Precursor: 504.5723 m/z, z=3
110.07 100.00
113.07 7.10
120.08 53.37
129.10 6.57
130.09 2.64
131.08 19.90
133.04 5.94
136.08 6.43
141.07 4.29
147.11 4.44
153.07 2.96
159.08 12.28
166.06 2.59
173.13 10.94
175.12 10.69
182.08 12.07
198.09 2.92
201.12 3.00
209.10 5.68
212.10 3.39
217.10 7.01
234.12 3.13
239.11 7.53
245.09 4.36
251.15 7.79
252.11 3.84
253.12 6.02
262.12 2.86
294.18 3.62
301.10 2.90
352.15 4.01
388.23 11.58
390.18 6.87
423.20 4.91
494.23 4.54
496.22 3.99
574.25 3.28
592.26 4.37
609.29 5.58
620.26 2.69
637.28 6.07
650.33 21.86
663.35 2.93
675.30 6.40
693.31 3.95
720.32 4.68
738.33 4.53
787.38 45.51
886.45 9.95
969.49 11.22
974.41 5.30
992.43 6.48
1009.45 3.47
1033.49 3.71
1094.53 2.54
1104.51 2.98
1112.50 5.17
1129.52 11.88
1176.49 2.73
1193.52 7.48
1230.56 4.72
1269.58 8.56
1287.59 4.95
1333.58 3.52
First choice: FNHTHTVGDLHAY [0.99]
PTMs: none
Elemental formula: C68H94N20O20
Calculated monoisotopic mass: 1510.6953 Da
Precursor mass error: -0.2 ppm
Termini: one end was not made by the enzyme
Order taken from the database: F1-N2, H3-H5, G8-D9
Ions assigned:
mz,ion
110.07,H immonium
120.08,F immonium
136.08,Y immonium
173.13,int TV-CO
182.08,y1
201.12,int TV
209.10,int HA
234.12,a2
239.11,int HT
245.09,b2-NH3
251.15,int LH
252.11,int NH
253.12,y2
262.12,b2
390.18,y3
423.20,int GDLH
496.22,b9-H2O++
609.29,a5
620.26,b5-NH3
637.28,b5
675.30,y6
720.32,b6-H2O
738.33,b6
992.43,b9-NH3
1009.45,b9
1104.51,b10-H2O

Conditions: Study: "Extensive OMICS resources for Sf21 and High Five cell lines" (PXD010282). Organisms in this study: Spodoptera frugiperda and Trichoplusia ni. Recorded for this sample: strain: Sf21; material: cells; extract: tryptic peptides, high pH reversed-phase prefractionated; method: MaxQuant Andromeda peak list, HCD FTMS. Digestion protease: trypsin. The peak lists were processed by MaxQuant, which moves fragments of known charge to their 1+ m/z.